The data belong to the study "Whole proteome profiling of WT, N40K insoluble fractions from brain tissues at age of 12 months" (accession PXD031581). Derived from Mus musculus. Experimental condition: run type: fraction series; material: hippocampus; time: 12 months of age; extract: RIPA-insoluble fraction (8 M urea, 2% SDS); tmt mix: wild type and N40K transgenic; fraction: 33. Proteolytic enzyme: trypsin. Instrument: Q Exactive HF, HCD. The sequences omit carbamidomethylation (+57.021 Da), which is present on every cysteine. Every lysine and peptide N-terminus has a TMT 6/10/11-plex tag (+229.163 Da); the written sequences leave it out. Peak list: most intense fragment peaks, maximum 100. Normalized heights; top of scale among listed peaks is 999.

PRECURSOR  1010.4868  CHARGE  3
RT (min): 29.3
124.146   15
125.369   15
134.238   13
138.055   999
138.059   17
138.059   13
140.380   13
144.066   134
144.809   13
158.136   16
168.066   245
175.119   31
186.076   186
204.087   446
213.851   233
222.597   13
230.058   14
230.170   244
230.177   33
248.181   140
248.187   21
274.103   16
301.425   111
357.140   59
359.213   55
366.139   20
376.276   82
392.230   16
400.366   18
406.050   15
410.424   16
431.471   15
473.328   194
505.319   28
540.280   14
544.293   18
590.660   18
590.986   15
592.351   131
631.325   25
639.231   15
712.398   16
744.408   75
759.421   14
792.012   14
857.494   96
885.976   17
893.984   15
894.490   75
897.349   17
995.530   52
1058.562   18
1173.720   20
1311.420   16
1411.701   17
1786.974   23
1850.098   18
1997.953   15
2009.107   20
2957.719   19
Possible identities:
1) EANSLLSNHSEK with an N-glycan of about 1241 Da, composition not settled, taking the precursor as the M+1 isotope peak (confidence 90%)
Labelled peaks:
- 138.055: HexNAc fragment oxonium
- 144.066: HexNAc fragment oxonium
- 168.066: HexNAc-2H2O oxonium
- 186.076: HexNAc-H2O oxonium
- 204.087: HexNAc oxonium
- 230.170: intact tag
- 359.213: b1
- 366.139: HexHexNAc oxonium
- 376.276: y1
- 505.319: y2
- 544.293: b3
- 592.351: y3
- 631.325: b4
- 744.408: b5
- 857.494: b6
- 893.984: Y0++
- 995.530: Y1++
- 1058.562: b8
- 1411.701: b11
- 1786.974: Y0